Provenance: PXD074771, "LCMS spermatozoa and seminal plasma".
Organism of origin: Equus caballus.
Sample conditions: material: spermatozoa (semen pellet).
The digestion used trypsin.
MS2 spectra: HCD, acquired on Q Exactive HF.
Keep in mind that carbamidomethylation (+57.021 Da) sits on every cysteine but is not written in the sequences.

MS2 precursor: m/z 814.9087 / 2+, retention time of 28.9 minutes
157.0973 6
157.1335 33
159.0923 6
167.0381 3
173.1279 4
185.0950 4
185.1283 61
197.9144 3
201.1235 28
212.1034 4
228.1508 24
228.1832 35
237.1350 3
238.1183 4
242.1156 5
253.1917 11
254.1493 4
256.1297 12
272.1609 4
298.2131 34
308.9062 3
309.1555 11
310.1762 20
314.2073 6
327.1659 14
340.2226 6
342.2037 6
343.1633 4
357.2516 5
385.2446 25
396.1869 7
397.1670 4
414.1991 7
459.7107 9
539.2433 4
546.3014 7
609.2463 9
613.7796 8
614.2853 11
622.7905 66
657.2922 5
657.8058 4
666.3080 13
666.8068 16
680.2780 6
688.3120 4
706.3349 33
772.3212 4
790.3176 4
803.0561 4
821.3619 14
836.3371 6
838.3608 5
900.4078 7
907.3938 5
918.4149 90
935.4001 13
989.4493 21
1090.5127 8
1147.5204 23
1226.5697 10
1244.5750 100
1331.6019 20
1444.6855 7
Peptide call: ALLSPGTAPDCHVYK
Match confidence: 0.99
Molecular formula: C72H113N19O22S | Theoretical neutral mass: 1627.8028 Da | Intensity explained: 77% | From protein: Kazal-like domain-containing protein (LOC102149479, A0A9L0S0X5)
Interpreted peaks:
  157.13 a2
  173.13 int LS-CO
  185.13 b2
  201.12 int LS
  237.14 int HV
  238.12 int PGT-H2O
  242.12 int SPG
  256.13 int PGT
  298.21 b3
  310.18 y2
  314.21 int LLS
  327.17 int PGTA
  343.16 int SPGT
  357.25 a4
  385.24 b4
  397.17 int CHV
  459.71 y7++
  539.24 int PGTAPD
  546.30 y4
  609.25 int PDCHV
  613.78 y11-H2O++
  614.29 y11-H2O++ iso1
  622.79 y11++
  666.31 y12++
  666.81 y12++ iso1
  706.33 y5
  821.36 y6
  900.41 y7-H2O
  918.41 y7
  989.45 y8
  1147.52 y10
  1226.57 y11-H2O
  1244.58 y11
  1331.60 y12
  1444.69 y13